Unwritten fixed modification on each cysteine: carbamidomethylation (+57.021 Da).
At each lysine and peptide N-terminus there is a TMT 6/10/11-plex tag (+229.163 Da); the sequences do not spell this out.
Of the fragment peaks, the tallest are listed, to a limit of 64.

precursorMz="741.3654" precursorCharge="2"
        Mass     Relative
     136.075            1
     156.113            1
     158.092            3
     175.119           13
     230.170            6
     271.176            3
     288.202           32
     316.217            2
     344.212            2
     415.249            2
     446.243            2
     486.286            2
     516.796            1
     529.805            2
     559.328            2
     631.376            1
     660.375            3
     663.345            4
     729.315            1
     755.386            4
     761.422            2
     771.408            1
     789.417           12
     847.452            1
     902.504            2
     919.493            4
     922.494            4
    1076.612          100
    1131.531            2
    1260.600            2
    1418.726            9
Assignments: 288.20 = y2 | 175.12 = y1 | 230.17 = tag ion | 755.39 = b6-CH4SO | 663.35 = y5 | 158.09 = y1-NH3 | 271.18 = y2-NH3 | 486.29 = b3 | 316.22 = a1 | 344.21 = b1 | 415.25 = b2 | 136.08 = imm(Y)
Proposed sequence: NAAM[Oxidation]ADYPDLR
Confidence: 0.99
Modified residues: oxidation on M4 | Calculated mass: 1480.7183 Da | Mass error: -1.4 ppm | Matched intensity: 33% | Species: Nematostella vectensis | Precursor neutral mass: 1480.716 Da | Order taken from the database: M4-D6, Y7-D9

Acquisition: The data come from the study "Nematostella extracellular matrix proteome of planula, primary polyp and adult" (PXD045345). The analysed material came from Nematostella vectensis. The sample: material: decellularized mesoglea (extracellular matrix). Protein digestion was performed with trypsin. The instrument was Q Exactive.